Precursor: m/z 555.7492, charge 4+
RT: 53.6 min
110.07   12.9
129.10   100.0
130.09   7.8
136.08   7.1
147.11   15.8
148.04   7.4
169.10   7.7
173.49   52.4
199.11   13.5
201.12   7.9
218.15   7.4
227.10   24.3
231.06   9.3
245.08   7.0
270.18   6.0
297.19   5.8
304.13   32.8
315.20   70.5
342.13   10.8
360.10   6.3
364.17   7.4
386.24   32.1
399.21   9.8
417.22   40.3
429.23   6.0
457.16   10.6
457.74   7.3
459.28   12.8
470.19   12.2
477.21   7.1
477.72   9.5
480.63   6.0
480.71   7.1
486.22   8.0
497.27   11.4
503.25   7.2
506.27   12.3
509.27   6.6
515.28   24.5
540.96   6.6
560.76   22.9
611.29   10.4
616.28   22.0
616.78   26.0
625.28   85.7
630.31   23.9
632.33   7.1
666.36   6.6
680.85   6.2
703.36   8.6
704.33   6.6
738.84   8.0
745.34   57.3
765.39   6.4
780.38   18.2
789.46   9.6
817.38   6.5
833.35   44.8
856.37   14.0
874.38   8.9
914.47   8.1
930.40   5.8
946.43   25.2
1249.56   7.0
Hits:
1) [Formyl]-M[Oxidation]KLPEHPEGGEPEDDEAPAK	fairly high
PTMs: formylation on the N-terminus and oxidation on M1
Elemental formula: C93H142N24O37S
Monoisotopic mass: 2218.9688 Da
Precursor error: -0.5 ppm
Explained intensity: 72%
Bonds covered: 13 of 19
Protein match: Cell growth-regulating nucleolar protein (LYAR, Q9NX58)
Position in protein: 287-306
Neutral mass: 2218.968 Da
Order not shown by the fragments: M1-K2, P4-H6, P7-G10
Assigned peaks: {"y(1)": 147.11, "y(2)": 218.15, "y(3)": 315.20, "y(4)": 386.24, "y(5)": 515.28, "y(6)": 630.31, "y(7)": 745.34, "y(8)": 874.38, "y(9)²⁺": 486.22, "b(2)": 304.13, "b(3)": 417.22, "b(6)": 780.38, "b(10)²⁺": 560.76, "b(11)": 1249.56, "b(11)²⁺": 625.28, "y(1)-H2O": 129.10, "y(1)-NH3": 130.09, "y(2)-NH3": 201.12, "y(3)-H2O": 297.19, "y(5)-H2O": 497.27, "y(7)-H2O²⁺": 364.17, "y(8)-H2O": 856.37, "y(9)-H2O²⁺": 477.21, "b(3)-H2O": 399.21, "b(11)-H2O²⁺": 616.28, "a(1)": 148.04, "int(AP)": 169.10, "int(PE-CO)": 199.11, "int(PE)": 227.10, "int(DD)": 231.06, "int(ED)": 245.08, "int(PED)": 342.13, "int(EDD)": 360.10, "int(PEDD)": 457.16, "int(PEGGE)": 470.19, "imm H": 110.07, "b(11)-H2O²⁺ iso1": 616.78}

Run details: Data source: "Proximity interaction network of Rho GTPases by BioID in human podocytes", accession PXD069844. This one is from Homo sapiens. Sample conditions: material: immortalized podocytes, streptavidin pulldown; treatment: BioID bait Rac1; genotype: wild type. Peptides were generated by digestion with trypsin. Instrument | Orbitrap Fusion.